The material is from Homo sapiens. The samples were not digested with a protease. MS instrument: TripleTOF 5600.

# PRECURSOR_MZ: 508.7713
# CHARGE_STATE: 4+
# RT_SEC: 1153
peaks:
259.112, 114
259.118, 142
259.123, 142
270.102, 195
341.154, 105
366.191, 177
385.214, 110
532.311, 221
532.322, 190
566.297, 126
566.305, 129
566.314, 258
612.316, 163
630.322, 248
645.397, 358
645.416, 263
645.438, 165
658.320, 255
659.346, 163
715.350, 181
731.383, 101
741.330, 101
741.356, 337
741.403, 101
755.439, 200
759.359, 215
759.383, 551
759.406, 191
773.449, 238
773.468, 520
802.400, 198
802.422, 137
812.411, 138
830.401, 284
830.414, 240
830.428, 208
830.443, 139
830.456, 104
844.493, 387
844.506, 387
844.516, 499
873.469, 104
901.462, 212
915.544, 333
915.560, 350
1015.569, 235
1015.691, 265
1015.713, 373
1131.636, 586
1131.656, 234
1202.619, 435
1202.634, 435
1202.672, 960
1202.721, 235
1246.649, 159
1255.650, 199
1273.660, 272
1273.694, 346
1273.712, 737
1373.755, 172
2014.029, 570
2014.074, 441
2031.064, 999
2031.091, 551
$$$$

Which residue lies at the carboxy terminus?
Lysine (K).

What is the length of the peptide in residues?
Length: 18 residues.

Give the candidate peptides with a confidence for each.
1. DLRSWTAADTAAQITQRK: 0.99

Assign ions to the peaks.
532.32 (y4), 645.40 (y5 +I), 773.47 (y6 +Q), 844.51 (y7 +A), 915.54 (y8 +A), 1131.64 (y10 +DT), 566.31 (y10++), 1202.63 (y11 +A), 1273.69 (y12 +A), 385.21 (b3 +DLR), 658.32 (b5 +SW), 759.38 (b6 +T), 830.41 (b7 +A), 901.46 (b8 +A), 630.32 (b12++), 755.44 (y6-H2O), 1255.65 (y12-H2O), 741.36 (b6-H2O), 812.41 (b7-H2O), 731.38 (a6), 802.42 (a7), 873.47 (a8)

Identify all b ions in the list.
b3, b5, b6, b7, b8 and b12.